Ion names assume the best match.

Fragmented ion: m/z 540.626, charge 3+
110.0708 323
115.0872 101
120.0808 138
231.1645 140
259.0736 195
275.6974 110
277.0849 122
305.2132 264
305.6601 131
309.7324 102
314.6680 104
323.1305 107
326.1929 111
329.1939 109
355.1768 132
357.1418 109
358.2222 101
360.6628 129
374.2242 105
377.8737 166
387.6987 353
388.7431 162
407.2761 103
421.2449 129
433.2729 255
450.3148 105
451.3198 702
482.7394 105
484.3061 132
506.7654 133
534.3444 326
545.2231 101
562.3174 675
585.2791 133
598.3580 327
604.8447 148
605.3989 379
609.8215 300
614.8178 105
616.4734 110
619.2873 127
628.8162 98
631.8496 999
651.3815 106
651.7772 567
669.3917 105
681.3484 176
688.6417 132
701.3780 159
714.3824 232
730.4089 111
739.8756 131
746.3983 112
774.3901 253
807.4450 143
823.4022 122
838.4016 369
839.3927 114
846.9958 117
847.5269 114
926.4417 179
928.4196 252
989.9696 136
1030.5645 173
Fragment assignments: y1+ 451.32; y2+ 598.36; y3+ 669.39; b1+ 433.27; b2+ 562.32; b4+ 838.40; y3-CH4SO+ 605.40; y3-H2O+ 651.38; y5-CH4SO+ 847.53; a3+ 681.35; tag ion 305.21
ID: [TMTpro]-QEM[Oxidation]ELAM[Oxidation]K[TMTpro]
Est. probability: 99%
Modifications: a TMTpro tag on the N-terminus, oxidation on M3, oxidation on M7 and a TMTpro tag on K8; Elemental formula: C56[13C]14H120N12[15N]4O22S2; Calculated monoisotopic mass: 1618.8556 Da; Bond coverage: 6 of 7; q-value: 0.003; Protein match: Protein RUFY3 (RUFY3, Q7L099); Location: 371-378; Organism: Homo sapiens; Measured neutral mass: 1618.856 Da

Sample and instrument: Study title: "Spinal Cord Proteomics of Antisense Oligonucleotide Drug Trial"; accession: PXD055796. The sample comes from Homo sapiens. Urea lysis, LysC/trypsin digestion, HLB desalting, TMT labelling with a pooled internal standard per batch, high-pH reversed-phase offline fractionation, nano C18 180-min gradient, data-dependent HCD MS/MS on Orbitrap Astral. Conditions of this sample: run type: fraction series; material: spinal cord tissue; extract: high-pH reversed-phase peptide fraction; fraction: 56. The protease used was trypsin. MS/MS on Orbitrap Astral, fragmentation by HCD.